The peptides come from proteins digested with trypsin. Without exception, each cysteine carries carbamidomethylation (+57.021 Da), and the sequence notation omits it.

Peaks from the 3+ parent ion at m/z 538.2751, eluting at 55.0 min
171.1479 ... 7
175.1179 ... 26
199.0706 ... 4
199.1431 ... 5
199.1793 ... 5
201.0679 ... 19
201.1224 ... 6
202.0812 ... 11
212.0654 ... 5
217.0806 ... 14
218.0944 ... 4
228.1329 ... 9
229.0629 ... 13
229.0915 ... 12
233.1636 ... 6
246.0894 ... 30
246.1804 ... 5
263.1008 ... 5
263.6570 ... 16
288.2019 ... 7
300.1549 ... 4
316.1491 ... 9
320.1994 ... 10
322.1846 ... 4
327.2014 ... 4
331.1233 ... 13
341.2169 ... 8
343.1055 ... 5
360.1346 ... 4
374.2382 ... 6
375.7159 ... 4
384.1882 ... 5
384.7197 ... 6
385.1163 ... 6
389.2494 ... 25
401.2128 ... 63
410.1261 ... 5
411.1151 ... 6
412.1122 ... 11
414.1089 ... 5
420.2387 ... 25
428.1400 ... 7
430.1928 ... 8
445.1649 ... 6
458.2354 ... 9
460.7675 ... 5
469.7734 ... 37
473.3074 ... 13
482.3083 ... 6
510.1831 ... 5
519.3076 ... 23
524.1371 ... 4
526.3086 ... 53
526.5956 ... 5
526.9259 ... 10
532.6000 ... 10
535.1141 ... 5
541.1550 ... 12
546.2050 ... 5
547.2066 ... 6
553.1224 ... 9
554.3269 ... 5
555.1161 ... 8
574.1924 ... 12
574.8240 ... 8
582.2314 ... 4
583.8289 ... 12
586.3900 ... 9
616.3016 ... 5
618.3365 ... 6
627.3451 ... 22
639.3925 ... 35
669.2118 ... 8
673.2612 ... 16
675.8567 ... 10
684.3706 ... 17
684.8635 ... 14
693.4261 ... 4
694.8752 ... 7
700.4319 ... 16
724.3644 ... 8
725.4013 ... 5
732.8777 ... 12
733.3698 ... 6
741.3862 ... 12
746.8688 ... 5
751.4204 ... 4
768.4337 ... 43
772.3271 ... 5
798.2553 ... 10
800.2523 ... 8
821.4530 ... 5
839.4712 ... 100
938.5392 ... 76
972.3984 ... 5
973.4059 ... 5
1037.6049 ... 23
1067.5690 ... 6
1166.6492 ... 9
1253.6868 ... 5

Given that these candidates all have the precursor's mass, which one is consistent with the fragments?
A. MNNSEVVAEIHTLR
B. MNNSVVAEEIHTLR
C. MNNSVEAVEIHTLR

Choice A, MNNSEVVAEIHTLR.

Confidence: 99%
Assignments: {"y7": 839.4712, "y8": 938.5392, "y4": 526.3086, "y6": 768.4337, "y8++": 469.7734, "y5": 639.3925, "b2": 246.0894, "y1": 175.1179, "y3": 389.2494, "y7++": 420.2387, "y9++": 519.3076, "y9": 1037.6049, "y11++": 627.3451, "y12++": 684.3706, "y4++": 263.6570, "SE internal": 217.0806, "b2-NH3": 229.0629, "NSE internal": 331.1233, "y13++": 741.3862, "y13-NH3++": 732.8777, "y10++": 583.8289, "NN internal": 229.0915, "NS internal": 202.0812, "precursor-NH3+++": 532.6000, "y5++": 320.1994, "y12-NH3++": 675.8567, "y10": 1166.6492, "SEV internal": 316.1491, "NSEV internal": 430.1928, "y10-H2O++": 574.8240, "VV-CO internal": 171.1479, "y2": 288.2019, "NNSE internal": 445.1649, "y6++": 384.7197, "y11-H2O++": 618.3365, "VV internal": 199.1431, "y7-H2O": 821.4530, "y11": 1253.6868, "b3-NH3": 343.1055, "y8-H2O++": 460.7675, "y6-H2O++": 375.7159, "VAE internal": 300.1549, "b3": 360.1346, "a2": 218.0944, "SE-H2O internal": 199.0706}